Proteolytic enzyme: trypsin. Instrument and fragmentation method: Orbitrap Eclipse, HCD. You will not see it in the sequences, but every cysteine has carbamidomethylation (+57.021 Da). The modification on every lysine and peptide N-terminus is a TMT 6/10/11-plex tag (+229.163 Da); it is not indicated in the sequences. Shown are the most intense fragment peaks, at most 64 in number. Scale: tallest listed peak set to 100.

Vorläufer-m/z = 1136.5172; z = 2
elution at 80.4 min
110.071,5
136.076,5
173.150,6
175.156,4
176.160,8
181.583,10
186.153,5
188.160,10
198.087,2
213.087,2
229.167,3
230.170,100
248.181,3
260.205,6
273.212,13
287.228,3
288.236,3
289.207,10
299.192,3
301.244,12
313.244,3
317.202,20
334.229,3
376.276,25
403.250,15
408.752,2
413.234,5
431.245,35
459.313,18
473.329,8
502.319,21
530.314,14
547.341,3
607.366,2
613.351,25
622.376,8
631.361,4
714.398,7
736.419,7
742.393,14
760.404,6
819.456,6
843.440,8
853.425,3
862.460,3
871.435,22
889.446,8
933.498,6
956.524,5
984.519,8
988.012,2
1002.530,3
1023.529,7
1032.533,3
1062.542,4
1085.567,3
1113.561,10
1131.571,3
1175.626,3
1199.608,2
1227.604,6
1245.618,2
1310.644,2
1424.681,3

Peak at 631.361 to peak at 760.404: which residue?
The distance between the peaks is 129.043, which fits the residue mass of glutamate (E), 129.043.

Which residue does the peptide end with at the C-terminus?
Lysine, symbol K.

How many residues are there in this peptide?
Length: 14 residues.

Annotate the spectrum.
y1 (376.276), b1 (317.202), b2 (431.245), b3 (530.314), b4 (631.361), b5 (760.404), b6 (889.446), b7 (1002.530), b8 (1131.571), b9 (1245.618), y2-CH4SO (459.313), b2-H2O (413.234), b4-H2O (613.351), b5-H2O (742.393), b6-H2O (871.435), b7-H2O (984.519), b8-H2O (1113.561), b9-H2O (1227.604), a1 (289.207), a2 (403.250), a3 (502.319), imm(Y) (136.076), intact tag (230.170)

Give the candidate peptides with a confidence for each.
SNVTEELENM(ox)NY(ph)M(ox)K, 0.99

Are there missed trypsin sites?
None present.

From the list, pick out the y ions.
y1.